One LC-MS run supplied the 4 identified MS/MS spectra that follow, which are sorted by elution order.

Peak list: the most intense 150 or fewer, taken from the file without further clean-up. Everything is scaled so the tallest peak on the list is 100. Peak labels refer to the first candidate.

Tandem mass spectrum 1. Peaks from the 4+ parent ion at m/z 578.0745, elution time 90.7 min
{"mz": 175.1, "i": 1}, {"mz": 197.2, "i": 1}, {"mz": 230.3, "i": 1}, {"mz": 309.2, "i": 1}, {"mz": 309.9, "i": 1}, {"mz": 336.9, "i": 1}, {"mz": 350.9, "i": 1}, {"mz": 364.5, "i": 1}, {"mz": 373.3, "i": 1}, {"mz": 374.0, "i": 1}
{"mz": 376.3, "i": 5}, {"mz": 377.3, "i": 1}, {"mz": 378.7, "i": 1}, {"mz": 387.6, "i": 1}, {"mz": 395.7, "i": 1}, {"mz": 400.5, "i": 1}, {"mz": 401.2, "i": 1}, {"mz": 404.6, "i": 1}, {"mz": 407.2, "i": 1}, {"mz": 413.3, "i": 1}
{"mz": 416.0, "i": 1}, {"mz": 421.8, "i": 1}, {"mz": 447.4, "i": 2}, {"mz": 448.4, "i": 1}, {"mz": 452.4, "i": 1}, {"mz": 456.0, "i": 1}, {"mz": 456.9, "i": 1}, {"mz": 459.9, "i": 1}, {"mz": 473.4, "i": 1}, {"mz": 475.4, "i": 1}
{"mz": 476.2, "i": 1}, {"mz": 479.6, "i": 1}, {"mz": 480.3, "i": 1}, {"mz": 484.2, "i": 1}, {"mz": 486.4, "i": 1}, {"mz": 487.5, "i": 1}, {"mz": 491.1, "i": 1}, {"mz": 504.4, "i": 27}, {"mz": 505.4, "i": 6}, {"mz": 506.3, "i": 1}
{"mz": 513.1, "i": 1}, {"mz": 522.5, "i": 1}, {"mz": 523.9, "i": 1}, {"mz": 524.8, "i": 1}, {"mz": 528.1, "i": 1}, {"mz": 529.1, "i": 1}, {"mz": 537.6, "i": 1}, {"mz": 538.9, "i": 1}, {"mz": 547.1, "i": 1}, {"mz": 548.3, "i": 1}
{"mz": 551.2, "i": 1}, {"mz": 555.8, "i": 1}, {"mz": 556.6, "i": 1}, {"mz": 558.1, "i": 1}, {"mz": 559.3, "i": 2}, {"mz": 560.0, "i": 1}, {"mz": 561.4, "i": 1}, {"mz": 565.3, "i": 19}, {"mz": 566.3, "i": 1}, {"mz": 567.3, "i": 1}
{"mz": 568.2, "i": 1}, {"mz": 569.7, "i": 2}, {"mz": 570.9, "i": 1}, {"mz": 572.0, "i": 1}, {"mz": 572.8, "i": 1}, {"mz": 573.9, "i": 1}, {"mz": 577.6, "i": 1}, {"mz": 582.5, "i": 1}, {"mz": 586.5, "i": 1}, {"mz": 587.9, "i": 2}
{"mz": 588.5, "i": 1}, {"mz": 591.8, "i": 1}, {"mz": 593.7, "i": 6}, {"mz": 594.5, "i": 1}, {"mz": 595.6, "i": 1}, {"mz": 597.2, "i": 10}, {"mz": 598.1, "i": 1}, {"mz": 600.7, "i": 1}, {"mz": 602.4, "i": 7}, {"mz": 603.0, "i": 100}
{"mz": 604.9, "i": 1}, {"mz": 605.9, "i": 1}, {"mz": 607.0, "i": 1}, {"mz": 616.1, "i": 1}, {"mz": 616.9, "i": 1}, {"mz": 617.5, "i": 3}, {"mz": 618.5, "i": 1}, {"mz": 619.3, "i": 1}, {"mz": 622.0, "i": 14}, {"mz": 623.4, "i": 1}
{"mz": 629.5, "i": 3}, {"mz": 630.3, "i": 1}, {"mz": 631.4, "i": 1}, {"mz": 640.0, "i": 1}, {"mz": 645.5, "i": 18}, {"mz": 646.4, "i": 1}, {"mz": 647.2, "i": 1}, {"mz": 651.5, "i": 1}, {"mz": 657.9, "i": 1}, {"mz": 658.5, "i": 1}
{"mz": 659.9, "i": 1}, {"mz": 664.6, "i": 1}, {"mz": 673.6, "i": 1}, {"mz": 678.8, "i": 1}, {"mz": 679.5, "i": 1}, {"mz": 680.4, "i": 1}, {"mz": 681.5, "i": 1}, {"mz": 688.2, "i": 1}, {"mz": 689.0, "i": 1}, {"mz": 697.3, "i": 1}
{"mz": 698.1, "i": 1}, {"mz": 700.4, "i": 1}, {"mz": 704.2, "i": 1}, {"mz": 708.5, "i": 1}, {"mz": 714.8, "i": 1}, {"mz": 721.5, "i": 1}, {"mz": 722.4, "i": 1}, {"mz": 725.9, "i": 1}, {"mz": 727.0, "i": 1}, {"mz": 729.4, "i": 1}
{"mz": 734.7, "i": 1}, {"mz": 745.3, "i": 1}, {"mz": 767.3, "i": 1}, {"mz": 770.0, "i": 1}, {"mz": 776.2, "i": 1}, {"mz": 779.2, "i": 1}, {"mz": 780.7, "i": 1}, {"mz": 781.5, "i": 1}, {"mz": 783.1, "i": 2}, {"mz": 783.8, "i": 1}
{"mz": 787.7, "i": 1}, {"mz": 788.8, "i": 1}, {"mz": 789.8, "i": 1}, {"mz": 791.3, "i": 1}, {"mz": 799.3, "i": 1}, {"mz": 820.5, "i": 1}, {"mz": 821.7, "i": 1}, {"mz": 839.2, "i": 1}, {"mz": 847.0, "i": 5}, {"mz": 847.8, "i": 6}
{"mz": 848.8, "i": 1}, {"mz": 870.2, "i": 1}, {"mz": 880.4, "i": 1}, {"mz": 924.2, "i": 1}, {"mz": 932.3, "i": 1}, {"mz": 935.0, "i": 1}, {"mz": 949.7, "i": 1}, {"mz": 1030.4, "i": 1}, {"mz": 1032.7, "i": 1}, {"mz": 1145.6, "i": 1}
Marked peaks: 376.3 y1 +K(tmt) | 447.4 y2 +A | 504.4 y3 +G | 603.0 y9^2 | 783.1 b12^2 | 847.0 b13^2 +Q | 645.5 y16-NH3^3 or b16^3 | 377.3 y1 M+1 | 448.4 y2 M+1 | 505.4 y3 M+1
Assignment: (tmt)-EIVHIQVGQC(cam)GNQIGAK(tmt) [0.90]
Molecular formula: C94[13C]8H171N27[15N]2O29S
Residues whose order the peaks leave open: E1-G8, Q9-N12

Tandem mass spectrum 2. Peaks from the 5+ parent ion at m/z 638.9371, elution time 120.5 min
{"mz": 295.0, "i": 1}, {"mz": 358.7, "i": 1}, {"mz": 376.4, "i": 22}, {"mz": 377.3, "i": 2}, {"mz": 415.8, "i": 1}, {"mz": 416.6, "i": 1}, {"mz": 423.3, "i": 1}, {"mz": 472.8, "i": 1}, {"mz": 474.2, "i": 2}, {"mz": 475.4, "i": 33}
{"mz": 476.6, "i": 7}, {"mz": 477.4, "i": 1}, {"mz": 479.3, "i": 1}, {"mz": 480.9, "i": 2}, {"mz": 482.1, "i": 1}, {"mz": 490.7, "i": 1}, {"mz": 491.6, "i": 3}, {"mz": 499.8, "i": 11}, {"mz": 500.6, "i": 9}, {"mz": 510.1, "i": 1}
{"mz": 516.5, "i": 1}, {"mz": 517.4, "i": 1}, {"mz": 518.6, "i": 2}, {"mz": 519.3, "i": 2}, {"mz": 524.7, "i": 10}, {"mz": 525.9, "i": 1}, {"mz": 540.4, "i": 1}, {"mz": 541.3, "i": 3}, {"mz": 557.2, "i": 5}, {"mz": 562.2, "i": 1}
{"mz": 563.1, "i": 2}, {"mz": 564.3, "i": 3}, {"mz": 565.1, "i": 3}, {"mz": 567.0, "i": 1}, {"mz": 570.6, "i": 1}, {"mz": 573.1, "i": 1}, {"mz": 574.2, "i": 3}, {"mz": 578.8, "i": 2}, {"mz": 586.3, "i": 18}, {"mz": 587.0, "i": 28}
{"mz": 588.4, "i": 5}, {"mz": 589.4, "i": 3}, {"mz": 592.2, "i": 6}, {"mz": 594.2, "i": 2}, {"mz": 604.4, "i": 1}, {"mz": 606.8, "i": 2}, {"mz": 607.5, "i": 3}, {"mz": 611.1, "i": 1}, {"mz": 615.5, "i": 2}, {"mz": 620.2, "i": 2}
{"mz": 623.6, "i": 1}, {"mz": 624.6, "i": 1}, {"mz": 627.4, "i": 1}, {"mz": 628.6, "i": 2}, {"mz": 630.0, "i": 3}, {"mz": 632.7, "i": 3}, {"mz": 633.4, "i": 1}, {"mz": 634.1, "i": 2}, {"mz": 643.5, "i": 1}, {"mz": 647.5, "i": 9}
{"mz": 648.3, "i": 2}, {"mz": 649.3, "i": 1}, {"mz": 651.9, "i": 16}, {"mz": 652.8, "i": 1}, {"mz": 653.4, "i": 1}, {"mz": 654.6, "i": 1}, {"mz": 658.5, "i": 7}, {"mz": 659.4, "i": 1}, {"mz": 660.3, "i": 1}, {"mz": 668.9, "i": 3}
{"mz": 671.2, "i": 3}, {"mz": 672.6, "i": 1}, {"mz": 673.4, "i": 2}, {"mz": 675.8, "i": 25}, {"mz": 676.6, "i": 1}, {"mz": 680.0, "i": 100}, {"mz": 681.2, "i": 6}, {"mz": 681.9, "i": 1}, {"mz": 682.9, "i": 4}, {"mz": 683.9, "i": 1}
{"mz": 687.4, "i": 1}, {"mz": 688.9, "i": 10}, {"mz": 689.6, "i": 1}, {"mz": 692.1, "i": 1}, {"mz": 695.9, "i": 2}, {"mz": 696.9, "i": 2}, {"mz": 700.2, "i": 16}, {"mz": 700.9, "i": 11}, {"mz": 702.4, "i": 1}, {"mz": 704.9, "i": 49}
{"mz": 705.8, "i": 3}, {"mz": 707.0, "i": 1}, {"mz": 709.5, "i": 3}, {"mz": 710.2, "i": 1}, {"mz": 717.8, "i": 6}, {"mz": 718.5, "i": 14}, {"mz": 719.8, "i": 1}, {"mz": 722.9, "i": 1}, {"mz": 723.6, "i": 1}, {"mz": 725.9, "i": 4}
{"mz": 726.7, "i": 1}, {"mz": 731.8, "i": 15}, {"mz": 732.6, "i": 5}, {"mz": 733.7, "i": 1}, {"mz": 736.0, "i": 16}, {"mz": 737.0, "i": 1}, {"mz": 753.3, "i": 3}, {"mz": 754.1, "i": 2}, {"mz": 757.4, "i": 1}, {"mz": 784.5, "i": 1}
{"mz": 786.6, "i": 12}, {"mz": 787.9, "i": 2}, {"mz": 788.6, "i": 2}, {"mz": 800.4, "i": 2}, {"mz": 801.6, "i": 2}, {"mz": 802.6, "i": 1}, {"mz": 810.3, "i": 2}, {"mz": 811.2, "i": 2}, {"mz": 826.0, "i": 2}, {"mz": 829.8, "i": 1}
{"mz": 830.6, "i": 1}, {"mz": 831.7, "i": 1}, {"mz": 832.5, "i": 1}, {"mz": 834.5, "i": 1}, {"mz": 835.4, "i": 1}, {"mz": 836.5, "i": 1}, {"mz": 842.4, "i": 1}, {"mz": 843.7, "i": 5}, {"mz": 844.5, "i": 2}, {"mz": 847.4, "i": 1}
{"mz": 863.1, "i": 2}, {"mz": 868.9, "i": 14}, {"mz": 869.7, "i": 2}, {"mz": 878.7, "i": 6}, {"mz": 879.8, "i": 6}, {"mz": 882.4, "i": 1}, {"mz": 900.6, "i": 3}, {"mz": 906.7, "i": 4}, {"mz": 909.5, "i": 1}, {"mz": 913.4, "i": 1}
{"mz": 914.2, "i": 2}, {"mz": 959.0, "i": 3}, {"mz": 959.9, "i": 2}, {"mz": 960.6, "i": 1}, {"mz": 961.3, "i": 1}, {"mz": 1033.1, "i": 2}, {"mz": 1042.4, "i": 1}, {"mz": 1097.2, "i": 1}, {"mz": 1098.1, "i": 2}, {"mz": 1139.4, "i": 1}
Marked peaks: 376.4 y1 +K(tmt) | 475.4 y2 +V | 588.4 y3 +L | 499.8 y7^2 | 736.0 b11^2 | 786.6 b12^2 +T | 377.3 y1 M+1 | 476.6 y2 M+1
Assignment: (tmt)-AYHEQLSVAEITNAC(cam)FEPANQLVK(tmt) [0.99]
Molecular formula: C136[13C]8H226N34[15N]2O43S
Residues whose order the peaks leave open: A1-I11, N13-E17, P18-Q21

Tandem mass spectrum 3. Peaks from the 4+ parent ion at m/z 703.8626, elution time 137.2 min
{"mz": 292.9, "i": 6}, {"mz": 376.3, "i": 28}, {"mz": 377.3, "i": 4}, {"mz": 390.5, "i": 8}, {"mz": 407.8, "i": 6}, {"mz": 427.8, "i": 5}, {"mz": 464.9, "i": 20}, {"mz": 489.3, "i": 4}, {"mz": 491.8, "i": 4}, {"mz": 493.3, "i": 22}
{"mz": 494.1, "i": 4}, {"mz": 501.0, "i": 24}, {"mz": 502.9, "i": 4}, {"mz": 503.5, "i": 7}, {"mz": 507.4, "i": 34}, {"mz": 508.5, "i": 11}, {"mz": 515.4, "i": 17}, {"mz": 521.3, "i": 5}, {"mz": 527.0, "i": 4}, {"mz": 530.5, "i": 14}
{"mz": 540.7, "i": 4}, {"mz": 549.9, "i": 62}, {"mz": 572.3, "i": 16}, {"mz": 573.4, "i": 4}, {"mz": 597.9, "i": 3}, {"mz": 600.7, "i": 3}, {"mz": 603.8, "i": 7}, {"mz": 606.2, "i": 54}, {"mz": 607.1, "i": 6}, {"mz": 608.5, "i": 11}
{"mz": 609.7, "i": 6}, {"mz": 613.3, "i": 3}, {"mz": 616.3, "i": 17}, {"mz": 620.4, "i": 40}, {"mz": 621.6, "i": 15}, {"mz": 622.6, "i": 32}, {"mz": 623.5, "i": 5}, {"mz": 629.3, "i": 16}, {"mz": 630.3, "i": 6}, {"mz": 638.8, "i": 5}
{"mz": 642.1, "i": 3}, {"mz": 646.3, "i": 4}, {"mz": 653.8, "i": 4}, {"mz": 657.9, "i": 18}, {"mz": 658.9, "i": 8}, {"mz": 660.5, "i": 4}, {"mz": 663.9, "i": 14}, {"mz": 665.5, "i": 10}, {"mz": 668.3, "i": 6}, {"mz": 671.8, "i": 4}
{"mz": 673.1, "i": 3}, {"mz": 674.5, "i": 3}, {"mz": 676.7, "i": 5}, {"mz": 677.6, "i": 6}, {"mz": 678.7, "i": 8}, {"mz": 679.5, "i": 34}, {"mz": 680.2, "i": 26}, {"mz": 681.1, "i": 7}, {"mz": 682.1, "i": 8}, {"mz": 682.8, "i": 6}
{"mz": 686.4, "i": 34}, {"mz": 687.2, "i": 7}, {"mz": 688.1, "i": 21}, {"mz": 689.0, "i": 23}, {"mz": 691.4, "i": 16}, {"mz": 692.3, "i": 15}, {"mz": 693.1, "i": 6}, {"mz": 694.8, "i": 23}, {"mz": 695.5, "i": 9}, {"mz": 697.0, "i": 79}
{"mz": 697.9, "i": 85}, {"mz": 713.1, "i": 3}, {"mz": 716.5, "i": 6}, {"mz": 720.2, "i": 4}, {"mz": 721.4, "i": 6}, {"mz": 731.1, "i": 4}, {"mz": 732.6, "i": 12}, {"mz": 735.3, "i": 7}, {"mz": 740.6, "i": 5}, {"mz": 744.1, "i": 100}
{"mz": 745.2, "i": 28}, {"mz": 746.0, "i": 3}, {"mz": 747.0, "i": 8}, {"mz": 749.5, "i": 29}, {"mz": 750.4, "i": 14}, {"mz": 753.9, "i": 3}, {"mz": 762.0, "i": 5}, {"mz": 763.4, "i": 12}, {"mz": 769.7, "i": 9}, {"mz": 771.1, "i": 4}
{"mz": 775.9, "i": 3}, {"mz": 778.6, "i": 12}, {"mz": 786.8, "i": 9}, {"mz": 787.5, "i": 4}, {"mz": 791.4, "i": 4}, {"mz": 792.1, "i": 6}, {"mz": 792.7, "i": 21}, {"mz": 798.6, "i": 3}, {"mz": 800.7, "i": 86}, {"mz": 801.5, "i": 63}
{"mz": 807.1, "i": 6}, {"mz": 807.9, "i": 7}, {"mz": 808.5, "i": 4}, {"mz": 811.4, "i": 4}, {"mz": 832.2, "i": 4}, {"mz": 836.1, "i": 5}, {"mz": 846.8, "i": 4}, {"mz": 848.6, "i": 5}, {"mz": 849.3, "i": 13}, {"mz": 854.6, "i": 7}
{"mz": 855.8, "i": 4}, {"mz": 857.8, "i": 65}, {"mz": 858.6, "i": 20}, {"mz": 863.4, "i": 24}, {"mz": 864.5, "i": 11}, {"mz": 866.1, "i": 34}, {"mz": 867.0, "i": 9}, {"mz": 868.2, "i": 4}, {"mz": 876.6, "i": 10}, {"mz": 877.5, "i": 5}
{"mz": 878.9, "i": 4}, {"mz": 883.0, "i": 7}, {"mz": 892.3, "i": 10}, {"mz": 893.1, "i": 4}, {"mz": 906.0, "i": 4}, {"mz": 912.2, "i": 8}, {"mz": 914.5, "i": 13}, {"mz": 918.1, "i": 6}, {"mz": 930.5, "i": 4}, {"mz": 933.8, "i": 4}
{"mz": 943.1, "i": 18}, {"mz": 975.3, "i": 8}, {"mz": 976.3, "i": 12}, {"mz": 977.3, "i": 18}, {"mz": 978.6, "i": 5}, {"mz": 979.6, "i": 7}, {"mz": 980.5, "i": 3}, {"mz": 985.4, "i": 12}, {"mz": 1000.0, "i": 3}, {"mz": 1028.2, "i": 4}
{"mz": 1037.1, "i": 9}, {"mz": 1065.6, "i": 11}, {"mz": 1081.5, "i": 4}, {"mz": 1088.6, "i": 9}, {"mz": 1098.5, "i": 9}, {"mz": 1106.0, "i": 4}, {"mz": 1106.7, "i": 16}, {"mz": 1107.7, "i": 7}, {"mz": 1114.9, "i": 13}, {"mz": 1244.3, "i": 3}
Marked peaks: 376.3 y1 +K(tmt) | 464.9 y6^2 | 515.4 y7^2 +T | 657.9 y10^2 +GDL | 686.4 y11^2 +G | 744.1 y12^2 +D | 857.8 y14^2 +LD | 914.5 y15^2 +I | 1037.1 y17^2 +NM | 530.5 b3 +(tmt)-DGQ | 854.6 b6 +PLN | 985.4 b7 +M | 1098.5 b8 +I | 549.9 b8^2 | 778.6 b13^2 | 943.1 b16^2 +DLT | 1065.6 b18^2 +NM | 377.3 y1 M+1
Assignment: (tmt)-DGQPLNMILDDGGDLTNMVHAK(tmt) [0.99]
Molecular formula: C114[13C]8H200N30[15N]2O39S2
Residues whose order the peaks leave open: D1-Q3, P4-L5, L9-D10, D14-L15, N17-M18, V19-A21

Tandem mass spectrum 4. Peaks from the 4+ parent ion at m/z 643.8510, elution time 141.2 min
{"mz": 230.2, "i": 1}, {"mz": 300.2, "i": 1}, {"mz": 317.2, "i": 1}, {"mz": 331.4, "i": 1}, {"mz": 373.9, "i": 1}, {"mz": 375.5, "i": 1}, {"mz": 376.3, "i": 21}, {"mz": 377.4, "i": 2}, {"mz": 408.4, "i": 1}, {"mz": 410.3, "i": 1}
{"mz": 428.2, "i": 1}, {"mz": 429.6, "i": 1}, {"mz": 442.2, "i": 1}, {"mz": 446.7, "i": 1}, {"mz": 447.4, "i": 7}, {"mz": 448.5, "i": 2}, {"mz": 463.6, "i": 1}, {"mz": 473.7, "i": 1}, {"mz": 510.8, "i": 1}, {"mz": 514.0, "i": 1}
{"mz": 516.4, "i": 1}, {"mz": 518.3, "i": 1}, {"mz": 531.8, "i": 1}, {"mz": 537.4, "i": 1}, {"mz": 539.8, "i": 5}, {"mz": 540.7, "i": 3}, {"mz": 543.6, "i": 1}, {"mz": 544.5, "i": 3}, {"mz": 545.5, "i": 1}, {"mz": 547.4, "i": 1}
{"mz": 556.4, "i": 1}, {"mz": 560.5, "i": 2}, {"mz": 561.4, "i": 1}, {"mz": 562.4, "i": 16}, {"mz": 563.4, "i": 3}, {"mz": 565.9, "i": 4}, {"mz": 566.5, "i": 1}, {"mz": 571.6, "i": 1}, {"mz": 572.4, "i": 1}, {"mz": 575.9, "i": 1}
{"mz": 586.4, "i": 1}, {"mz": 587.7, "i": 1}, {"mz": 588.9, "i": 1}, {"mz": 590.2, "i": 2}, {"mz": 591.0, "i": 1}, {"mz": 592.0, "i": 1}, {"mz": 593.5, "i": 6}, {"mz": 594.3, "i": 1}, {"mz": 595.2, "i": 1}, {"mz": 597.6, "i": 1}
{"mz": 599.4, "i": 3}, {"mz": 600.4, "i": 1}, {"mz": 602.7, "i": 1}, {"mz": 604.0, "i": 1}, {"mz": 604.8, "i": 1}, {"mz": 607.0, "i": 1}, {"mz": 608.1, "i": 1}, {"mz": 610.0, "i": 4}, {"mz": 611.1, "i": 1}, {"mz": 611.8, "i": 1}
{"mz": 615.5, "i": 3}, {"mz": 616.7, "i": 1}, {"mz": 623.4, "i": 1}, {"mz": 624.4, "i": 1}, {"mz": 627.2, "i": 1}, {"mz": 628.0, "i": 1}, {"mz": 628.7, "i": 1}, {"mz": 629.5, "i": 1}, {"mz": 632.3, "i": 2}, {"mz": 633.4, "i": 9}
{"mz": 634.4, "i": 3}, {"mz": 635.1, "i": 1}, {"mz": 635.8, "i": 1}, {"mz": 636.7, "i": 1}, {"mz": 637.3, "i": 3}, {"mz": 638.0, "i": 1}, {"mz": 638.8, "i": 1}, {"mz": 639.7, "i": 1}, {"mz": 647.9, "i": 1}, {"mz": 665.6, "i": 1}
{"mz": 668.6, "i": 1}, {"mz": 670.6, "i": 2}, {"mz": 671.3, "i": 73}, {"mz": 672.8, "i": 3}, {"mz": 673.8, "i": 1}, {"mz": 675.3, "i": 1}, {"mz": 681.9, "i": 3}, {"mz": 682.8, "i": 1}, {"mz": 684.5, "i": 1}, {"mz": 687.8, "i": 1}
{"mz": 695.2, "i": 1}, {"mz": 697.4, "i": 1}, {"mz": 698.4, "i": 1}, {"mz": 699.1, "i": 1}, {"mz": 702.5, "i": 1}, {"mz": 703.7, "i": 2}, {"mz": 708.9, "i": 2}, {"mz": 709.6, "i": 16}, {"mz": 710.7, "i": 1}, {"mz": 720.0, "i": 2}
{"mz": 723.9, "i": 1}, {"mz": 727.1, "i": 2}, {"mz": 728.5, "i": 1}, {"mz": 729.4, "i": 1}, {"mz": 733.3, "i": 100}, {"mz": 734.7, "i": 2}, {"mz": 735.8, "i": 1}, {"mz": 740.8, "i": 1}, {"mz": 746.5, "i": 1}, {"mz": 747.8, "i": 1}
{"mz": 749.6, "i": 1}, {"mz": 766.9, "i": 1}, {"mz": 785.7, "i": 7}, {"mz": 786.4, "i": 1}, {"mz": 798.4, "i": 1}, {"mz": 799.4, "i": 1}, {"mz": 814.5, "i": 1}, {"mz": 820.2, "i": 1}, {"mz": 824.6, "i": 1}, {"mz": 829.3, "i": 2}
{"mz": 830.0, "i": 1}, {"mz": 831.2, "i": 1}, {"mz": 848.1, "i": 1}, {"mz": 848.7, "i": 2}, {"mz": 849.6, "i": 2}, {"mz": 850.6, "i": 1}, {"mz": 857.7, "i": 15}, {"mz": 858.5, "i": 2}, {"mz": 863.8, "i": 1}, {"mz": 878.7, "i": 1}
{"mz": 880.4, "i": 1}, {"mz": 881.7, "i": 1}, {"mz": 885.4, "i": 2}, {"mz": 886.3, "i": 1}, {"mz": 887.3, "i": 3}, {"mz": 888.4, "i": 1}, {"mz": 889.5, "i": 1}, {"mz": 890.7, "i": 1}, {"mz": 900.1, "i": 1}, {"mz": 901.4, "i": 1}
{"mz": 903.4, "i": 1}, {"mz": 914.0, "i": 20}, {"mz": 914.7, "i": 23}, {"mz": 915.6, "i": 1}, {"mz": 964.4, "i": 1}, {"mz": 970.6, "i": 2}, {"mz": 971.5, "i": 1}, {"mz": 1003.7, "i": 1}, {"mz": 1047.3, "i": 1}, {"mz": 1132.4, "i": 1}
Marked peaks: 376.3 y1 +K(tmt) | 447.4 y2 +A | 562.4 y3 +D | 633.4 y4 +A | 720.0 b11^2 | 785.7 b12^2 +M | 857.7 b14^2 +SG | 914.0 b15^2 +L | 671.3 b17^3 +IA | 733.3 b19^3 +DA | 544.5 y3-H2O | 615.5 y4-H2O | 377.4 y1 M+1 | 448.5 y2 M+1 | 545.5 y3-H2O M+1 | 563.4 y3 M+1 | 634.4 y4 M+1
Assignment: (tmt)-IVEIDTHIGC(cam)AMSGLIADAK(tmt) [0.99]
Molecular formula: C106[13C]8H192N26[15N]2O34S2
Residues whose order the peaks leave open: I1-A11, S13-G14

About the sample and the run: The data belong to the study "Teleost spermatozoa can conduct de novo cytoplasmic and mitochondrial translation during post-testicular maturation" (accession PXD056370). Origin (species): Sparus aurata. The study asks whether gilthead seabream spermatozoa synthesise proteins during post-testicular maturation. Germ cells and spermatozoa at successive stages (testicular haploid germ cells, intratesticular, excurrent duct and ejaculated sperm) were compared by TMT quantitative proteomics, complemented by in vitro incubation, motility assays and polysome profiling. The digesting enzyme was trypsin. Fragmentation technique: CID. Fragment m/z values are accurate only to about 0.5.